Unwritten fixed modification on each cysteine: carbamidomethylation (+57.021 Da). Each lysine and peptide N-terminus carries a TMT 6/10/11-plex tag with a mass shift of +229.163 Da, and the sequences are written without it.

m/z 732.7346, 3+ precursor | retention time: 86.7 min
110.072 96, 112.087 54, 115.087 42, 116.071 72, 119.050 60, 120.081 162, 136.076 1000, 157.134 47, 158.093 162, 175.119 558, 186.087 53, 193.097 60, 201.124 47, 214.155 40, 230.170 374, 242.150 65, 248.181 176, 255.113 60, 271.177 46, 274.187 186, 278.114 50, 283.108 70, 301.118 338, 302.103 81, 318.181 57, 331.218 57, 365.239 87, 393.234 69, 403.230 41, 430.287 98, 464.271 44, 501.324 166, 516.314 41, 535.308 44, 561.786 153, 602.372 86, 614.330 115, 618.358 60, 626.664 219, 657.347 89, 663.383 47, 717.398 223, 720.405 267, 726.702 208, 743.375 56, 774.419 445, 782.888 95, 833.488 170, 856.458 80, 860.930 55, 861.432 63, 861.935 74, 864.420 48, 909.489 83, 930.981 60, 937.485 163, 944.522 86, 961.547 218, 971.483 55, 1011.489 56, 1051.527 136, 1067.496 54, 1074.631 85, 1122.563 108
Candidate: TVATDGYNAIQIGFLEVR, probability 99%
Theoretical neutral mass: 2195.1789 Da
Error: +1.4 ppm
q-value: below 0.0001
Taxon: Synechococcus elongatus
Neutral mass: 2195.182 Da
Residues whose order the peaks leave open: none
Ions assigned:
110.072 96 = unassigned, 112.087 54 = immonium R-NH3, 115.087 42 = unassigned, 116.071 72 = unassigned, 119.050 60 = unassigned, 120.081 162 = immonium F, 136.076 1000 = immonium Y, 157.134 47 = unassigned, 158.093 162 = y1-NH3+, 175.119 558 = y1+, 186.087 53 = internal NA, 193.097 60 = unassigned, 201.124 47 = unassigned, 214.155 40 = internal IQ-CO, 230.170 374 = cleaved tag, 242.150 65 = internal IQ, 248.181 176 = unassigned, 255.113 60 = unassigned, 271.177 46 = unassigned, 274.187 186 = y2+, 278.114 50 = internal YN, 283.108 70 = unassigned, 301.118 338 = unassigned, 302.103 81 = unassigned, 318.181 57 = internal IGF, 331.218 57 = b1+, 365.239 87 = unassigned, 393.234 69 = unassigned, 403.230 41 = y3+, 430.287 98 = b2+, 464.271 44 = unassigned, 501.324 166 = b3+, 516.314 41 = y4+, 535.308 44 = unassigned, 561.786 153 = unassigned, 602.372 86 = b4+, 614.330 115 = unassigned, 618.358 60 = unassigned, 626.664 219 = unassigned, 657.347 89 = unassigned, 663.383 47 = y5+, 717.398 223 = b5+, 720.405 267 = y6+, 726.702 208 = unassigned, 743.375 56 = unassigned, 774.419 445 = b6+, 782.888 95 = unassigned, 833.488 170 = y7+, 856.458 80 = unassigned, 860.930 55 = unassigned, 861.432 63 = unassigned, 861.935 74 = unassigned, 864.420 48 = unassigned, 909.489 83 = a7+, 930.981 60 = unassigned, 937.485 163 = b7+, 944.522 86 = y8-NH3+, 961.547 218 = y8+, 971.483 55 = unassigned, 1011.489 56 = unassigned, 1051.527 136 = b8+, 1067.496 54 = unassigned, 1074.631 85 = y9+, 1122.563 108 = b9+

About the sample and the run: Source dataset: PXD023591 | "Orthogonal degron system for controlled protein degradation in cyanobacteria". The biological source of the sample is Synechococcus elongatus PCC 7942 = FACHB-805. The study installs and optimizes an orthogonal degron system for inducible, controlled protein degradation in the cyanobacterium Synechococcus elongatus PCC 7942. Proteome-wide effects were assessed by TMT-labelled quantitative proteomics comparing uninduced cultures with cultures induced for 2 h and 4 h, three replicates each, all multiplexed in one run. Proteins were proteolysed with trypsin.